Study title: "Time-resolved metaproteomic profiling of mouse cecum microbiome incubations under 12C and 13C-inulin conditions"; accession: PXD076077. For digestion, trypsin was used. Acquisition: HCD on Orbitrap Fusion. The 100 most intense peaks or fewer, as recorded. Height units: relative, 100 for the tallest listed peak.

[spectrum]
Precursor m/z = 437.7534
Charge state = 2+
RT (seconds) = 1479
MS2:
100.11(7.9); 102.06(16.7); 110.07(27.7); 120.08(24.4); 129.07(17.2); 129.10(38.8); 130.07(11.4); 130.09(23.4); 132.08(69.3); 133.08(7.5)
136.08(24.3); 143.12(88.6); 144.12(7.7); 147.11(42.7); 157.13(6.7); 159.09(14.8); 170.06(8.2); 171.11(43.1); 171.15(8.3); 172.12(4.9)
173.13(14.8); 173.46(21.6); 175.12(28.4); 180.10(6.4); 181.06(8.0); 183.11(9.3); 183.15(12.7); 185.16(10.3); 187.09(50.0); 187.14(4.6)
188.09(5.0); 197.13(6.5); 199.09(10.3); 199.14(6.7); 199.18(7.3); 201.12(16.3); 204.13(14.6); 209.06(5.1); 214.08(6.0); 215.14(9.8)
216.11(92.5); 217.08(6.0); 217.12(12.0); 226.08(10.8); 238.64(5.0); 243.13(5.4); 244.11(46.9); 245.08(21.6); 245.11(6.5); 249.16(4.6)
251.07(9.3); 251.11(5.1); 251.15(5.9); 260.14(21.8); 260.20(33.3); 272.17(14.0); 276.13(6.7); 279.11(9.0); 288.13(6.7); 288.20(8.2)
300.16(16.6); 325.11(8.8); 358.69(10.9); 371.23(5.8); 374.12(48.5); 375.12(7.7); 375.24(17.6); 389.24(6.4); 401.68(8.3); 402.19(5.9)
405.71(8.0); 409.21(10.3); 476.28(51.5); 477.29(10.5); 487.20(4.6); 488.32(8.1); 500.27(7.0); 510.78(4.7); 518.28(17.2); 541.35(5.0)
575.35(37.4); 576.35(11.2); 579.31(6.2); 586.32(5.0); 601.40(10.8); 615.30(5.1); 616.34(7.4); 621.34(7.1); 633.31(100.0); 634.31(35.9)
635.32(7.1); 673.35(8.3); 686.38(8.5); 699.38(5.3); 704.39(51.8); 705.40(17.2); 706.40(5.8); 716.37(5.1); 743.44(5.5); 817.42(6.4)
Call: GLEVTSIR
Match confidence: very high
PTMs: none
Precursor error: +0.3 ppm
Matched intensity: 26%
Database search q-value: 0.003
Cleavage: one end was not made by the enzyme
Ion assignments: 102.06 immonium E; 143.12 a2; 144.12 a2 isotope; 171.11 b2; 172.12 b2 isotope; 175.12 y1; 238.64 y4++; 288.20 y2; 300.16 b3; 375.24 y3; 476.28 y4; 477.29 y4 isotope; 500.27 b5; 575.35 y5; 576.35 y5 isotope; 686.38 y6-H2O; 704.39 y6; 705.40 y6 isotope; 706.40 y6 2nd isotope